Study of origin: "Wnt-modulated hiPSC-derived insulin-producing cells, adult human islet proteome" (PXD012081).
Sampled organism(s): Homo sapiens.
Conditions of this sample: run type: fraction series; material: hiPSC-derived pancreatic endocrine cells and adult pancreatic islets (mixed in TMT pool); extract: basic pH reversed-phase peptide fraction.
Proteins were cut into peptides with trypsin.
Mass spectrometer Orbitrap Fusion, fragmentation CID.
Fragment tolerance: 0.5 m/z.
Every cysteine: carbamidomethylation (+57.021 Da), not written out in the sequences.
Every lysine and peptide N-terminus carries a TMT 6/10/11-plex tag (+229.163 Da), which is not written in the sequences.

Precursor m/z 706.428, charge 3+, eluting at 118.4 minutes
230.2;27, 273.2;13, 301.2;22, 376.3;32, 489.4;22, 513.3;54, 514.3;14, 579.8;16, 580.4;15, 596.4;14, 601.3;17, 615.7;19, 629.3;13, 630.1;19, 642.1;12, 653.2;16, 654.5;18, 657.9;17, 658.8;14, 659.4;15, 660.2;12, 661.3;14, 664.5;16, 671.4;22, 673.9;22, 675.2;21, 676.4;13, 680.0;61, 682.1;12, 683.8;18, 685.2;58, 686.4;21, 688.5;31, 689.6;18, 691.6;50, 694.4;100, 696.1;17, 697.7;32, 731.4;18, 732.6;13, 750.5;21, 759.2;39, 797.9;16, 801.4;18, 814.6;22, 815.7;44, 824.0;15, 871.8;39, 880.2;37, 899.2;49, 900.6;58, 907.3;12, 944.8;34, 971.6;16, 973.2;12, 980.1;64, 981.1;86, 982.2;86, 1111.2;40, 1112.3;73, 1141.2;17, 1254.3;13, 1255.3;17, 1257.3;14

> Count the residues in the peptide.
A total of 12 residues.

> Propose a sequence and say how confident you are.
EIEAEKVELELK
Match probability: 99%
Also possible: none

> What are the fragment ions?
376.3 = y1, 489.4 = y2, 579.8 = b6++, 601.3 = b3, 629.3 = b7++, 659.4 = y7++, 694.4 = b8++, 731.4 = y4, 759.2 = y9++, 801.4 = b5, 824.0 = y10++, 871.8 = b11++, 880.2 = y11++